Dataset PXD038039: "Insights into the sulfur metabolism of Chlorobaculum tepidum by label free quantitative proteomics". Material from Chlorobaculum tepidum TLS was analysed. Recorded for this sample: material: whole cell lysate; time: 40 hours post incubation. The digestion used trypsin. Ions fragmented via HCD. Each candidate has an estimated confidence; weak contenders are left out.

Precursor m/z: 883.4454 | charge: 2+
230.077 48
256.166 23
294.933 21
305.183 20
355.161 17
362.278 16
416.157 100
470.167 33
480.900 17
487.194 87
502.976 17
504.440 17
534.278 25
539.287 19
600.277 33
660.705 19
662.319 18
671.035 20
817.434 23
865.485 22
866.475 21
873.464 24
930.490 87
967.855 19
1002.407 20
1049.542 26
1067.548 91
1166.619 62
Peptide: DNWALVHGPQELTGTK
Certainty: near certain, 99%
Could also be: none found
Modifications: none; Monoisotopic mass: 1764.8795 Da; Precursor error: -1.8 ppm; Explained intensity: 69%; Backbone bonds with an ion: 8 of 15; Taxon: Chlorobaculum tepidum; Observed mass: 1764.876 Da
Ions assigned: {"y3": 305.183, "y8": 873.464, "y9": 930.490, "y10": 1067.548, "y10++": 534.278, "y11": 1166.619, "b2": 230.077, "b3": 416.157, "b4": 487.194, "b5": 600.277, "y10-H2O": 1049.542, "b4-NH3": 470.167, "internal PQE": 355.161}